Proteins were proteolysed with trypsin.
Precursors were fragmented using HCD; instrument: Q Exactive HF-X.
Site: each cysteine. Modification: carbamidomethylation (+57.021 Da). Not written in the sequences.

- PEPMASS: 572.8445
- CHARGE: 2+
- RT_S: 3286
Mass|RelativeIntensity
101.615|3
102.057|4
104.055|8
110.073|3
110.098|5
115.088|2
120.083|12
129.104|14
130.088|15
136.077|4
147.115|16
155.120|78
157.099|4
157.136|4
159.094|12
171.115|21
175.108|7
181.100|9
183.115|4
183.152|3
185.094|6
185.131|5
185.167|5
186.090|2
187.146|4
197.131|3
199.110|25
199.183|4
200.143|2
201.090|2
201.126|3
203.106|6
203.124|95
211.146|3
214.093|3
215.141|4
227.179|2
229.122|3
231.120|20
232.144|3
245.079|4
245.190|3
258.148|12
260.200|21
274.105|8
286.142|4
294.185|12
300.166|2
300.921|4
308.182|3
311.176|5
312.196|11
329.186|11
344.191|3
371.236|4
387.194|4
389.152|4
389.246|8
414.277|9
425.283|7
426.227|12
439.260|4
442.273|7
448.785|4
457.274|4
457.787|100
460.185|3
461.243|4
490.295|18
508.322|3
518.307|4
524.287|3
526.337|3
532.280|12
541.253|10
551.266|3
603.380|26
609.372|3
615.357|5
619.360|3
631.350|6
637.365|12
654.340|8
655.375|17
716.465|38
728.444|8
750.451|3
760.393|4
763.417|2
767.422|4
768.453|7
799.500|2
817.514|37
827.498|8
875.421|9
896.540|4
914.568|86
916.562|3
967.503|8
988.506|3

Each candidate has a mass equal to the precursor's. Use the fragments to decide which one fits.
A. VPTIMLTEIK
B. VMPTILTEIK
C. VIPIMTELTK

Choose B, VMPTILTEIK. Matching b and y ions: 7 for A, 10 for B and 3 for C.

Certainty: 0.99
What each peak is: 102.057 is immonium E, 104.055 is immonium M, 129.104 is y1-H2O, 130.088 is y1-NH3, 147.115 is y1, 171.115 is int(PT-CO), 181.100 is int(PT-H2O), 187.146 is int(TI-CO), 197.131 is int(TI-H2O), 199.110 is int(PT), 199.183 is int(IL-CO), 203.124 is a2, 215.141 is int(TI), 227.179 is int(IL), 231.120 is b2, 260.200 is y2, 294.185 is int(PTI-H2O), 312.196 is int(PTI), 371.236 is y3-H2O, 389.246 is y3, 425.283 is int(PTIL), 448.785 is y8-H2O 2+, 457.274 is int(ILTE), 457.787 is y8 2+, 490.295 is y4, 603.380 is y5, 655.375 is int(PTILTE), 716.465 is y6, 799.500 is y7-H2O, 817.514 is y7, 914.568 is y8
Probably mixed in: FKIEPIIDEVANAEK [z=3] - 461.243 is y4, 518.307 is b4, 532.280 is y5, 615.357 is b5, 631.350 is y6, 728.444 is b6, 760.393 is y7, 875.421 is y8, 988.506 is y9